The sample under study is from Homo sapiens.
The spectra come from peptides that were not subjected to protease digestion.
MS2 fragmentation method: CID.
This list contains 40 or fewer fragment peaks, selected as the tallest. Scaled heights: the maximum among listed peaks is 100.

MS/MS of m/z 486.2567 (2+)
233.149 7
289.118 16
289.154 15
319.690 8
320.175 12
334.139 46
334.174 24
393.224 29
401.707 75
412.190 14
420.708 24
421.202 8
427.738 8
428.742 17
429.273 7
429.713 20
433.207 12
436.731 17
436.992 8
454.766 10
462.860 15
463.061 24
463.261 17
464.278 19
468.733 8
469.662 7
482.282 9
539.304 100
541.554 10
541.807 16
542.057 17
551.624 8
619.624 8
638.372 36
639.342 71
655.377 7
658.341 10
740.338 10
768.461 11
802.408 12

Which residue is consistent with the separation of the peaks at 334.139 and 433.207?
The peaks are 99.068 apart, matching valine (V) with residue mass 99.068.

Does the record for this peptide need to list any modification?
No modification to report.

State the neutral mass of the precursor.
970.499 Da, i.e. (m/z − 1.00728) × 2.

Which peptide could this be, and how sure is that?
* DAFVGGHRI, probability 99%

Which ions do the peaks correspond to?
ion	m/z
y5	539.30
b3	334.14
y6	638.37
y7++	393.22
b8++	420.71
y8++	428.74
b4	433.21
y4	482.28
y6++	319.69

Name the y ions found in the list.
y4, y5, y6, y7 and y8.

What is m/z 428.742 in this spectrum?
You are looking at y8++ at m/z 428.742, which corresponds to the last 8 residues (AFVGGHRI), charge 2+.

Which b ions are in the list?
b3, b4 and b8.

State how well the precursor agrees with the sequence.
That is an error of +0.4 ppm, since the calculated m/z is 486.2565.